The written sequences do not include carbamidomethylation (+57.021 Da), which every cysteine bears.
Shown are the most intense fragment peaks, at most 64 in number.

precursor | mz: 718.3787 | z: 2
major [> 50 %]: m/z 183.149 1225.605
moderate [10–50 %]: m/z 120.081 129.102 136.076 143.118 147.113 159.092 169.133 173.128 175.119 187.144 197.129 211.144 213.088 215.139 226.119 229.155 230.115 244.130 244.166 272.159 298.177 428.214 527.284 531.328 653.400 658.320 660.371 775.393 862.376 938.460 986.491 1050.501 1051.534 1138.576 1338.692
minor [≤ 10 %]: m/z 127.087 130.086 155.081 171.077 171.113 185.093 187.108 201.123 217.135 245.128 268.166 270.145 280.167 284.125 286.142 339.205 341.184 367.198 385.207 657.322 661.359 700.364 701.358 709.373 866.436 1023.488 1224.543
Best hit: PLSSLYDEATLAR [0.99]
Calculated monoisotopic mass: 1434.7355 Da
Mass error: +5.1 ppm
Source protein: THIF-type NAD/FAD binding fold domain-containing protein (SEUCBS140593_004094, A0ABP0BLJ6)
Neutral mass: 1434.743 Da
Order not shown by the fragments: A9-A12
Labelled peaks: a2 (183.149), y11 (1225.605), b2 (211.144), y8 (938.460), y1 (175.119), int TL (215.139), immonium Y (136.076), int TL-CO (187.144), y7 (775.393), y10 (1138.576), y9 (1051.534), y12 (1338.692), y6 (660.371), b3 (298.177), int LS-CO (173.128), int TL-H2O (197.129), y5 (531.328), int LS (201.123), b4 (385.207), b4-H2O (367.198), p-H2O²⁺ (709.373), b6 (661.359), b3-H2O (280.167)

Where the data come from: Sample origin: Sporothrix sp. EVs lyophilized, bead-lysed in 8 M urea, reduced (DTT), alkylated (iodoacetamide), trypsin-digested, stage-tip desalted; nanoLC C18 90-min gradient on Orbitrap Exploris 480, DDA with HCD. Cleavage enzyme: trypsin. Mass spectrometer: Orbitrap Exploris 480. Fragmentation method: HCD.